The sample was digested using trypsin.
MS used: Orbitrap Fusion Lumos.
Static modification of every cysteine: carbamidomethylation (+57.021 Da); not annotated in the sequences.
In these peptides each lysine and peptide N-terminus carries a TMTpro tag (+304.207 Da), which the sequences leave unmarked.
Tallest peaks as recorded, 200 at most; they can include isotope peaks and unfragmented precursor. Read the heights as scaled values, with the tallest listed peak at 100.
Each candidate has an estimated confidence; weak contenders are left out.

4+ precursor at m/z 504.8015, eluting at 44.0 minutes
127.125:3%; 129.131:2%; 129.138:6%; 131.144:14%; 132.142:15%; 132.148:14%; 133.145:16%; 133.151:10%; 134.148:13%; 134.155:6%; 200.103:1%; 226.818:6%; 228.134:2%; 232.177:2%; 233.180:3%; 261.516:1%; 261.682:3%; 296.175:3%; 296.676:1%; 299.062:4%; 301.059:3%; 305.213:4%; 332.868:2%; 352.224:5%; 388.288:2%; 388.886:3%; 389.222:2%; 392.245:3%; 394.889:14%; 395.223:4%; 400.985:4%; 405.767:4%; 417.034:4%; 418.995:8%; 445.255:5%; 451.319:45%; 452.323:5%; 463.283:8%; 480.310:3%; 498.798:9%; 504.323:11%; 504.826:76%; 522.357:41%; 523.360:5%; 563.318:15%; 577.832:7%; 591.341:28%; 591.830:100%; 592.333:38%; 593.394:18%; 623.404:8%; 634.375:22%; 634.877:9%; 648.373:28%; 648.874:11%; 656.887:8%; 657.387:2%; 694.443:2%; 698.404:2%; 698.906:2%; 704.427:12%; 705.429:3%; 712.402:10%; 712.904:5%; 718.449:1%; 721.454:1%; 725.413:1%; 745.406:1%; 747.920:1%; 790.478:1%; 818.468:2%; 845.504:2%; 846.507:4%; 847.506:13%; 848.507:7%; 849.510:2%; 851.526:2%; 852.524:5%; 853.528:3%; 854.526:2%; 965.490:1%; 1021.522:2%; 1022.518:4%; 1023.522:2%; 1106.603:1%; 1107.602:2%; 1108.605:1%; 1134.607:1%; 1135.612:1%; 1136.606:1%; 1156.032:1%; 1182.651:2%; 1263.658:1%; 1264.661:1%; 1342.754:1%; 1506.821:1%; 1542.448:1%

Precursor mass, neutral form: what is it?
The value is 2015.177 Da, the product of (m/z − 1.00728) and 4.

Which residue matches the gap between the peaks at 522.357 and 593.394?
Spacing 71.037 -> alanine (A), residue mass 71.037.

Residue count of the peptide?
Length: 13 residues.

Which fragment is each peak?
451.319: y1, 522.357: y2, 261.682: y2^2, 593.394: y3, 721.454: y4, 405.767: b4^2, 498.798: b6^2, 332.868: b6^3, 563.318: b7^2, 1182.651: b8, 591.830: b8^2, 394.889: b8^3, 648.373: b9^2, 712.402: b10^2, 747.920: b11^2, 704.427: y4-NH3, 200.103: int(QA), 305.213: tag ion, 127.125: reporter ion, 129.131: reporter ion, 129.138: reporter ion, 131.144: reporter ion, 132.142: reporter ion, 132.148: reporter ion, 133.145: reporter ion, 133.151: reporter ion, 134.148: reporter ion, 134.155: reporter ion, 395.223: b8^3+i, 452.323: y1+i, 523.360: y2+i, 592.333: b8^2+i, 648.874: b9^2+i, 705.429: y4-NH3+i, 712.904: b10^2+i

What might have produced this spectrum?
RLVHGEEGLQAAK
Certainty: 0.99

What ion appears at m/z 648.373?
m/z 648.373 = b9^2; the first 9 residues (RLVHGEEGL), charge 2+.